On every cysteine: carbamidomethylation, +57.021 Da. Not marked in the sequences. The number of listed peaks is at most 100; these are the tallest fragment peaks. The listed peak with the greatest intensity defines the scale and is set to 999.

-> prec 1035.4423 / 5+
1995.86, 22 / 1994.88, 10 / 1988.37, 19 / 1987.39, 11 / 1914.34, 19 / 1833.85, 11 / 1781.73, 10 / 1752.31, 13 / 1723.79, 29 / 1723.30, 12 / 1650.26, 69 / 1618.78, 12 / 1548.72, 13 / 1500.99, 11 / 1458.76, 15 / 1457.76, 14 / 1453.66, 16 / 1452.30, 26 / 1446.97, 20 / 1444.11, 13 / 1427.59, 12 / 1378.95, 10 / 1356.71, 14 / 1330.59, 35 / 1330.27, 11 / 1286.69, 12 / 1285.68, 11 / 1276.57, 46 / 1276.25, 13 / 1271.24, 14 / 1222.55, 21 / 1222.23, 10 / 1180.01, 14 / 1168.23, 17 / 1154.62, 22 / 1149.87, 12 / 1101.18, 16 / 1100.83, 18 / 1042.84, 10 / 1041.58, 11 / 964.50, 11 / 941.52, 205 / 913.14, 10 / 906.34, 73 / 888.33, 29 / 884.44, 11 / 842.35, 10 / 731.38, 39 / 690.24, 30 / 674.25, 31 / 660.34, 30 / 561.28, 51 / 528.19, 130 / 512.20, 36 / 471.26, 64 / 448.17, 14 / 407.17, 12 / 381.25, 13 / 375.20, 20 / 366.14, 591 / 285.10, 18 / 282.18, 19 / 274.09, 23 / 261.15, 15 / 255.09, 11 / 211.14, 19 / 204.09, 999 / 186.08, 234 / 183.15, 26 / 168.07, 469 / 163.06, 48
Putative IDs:
1. M[Oxidation]HYDQSQPPYYNVTAMNVPIAVWNGGK plus an N-glycan near 2077 Da; its composition is open (prob. 90%)
Assignments:
ox HexNAc-2H2O 168.07
PI-CO internal 183.15
ox HexNAc-H2O 186.08
ox HexNAc 204.09
PI internal 211.14
y3 261.15
PIA internal 282.18
b2 285.10
ox HexHexNAc 366.14
y4 375.20
VPIA internal 381.25
b3 448.17
y9^2+ 471.26
ox HexHexNAcFuc 512.20
ox Hex2HexNAc 528.19
y5 561.28
y6 660.34
y7 731.38
b7-CH4SO 842.35
b7-H2O 888.33
b7 906.34
y9 941.52
y11 1154.62
Y4^3+ 1276.25
Y4^3+ iso1 1276.57
y12 1285.68
y12 iso1 1286.69
Y5^3+ 1330.27
Y5^3+ iso1 1330.59
y13 1356.71
y14 1457.76
y14 iso1 1458.76
Y0^2+ 1548.72
Y1^2+ 1650.26
Y1+Fuc^2+ 1723.30
Y5^2+ 1994.88

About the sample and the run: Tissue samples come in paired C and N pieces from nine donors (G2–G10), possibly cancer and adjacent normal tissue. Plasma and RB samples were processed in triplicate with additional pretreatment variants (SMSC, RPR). The protein sample was treated with trypsin for digestion. The data were collected using HCD fragmentation.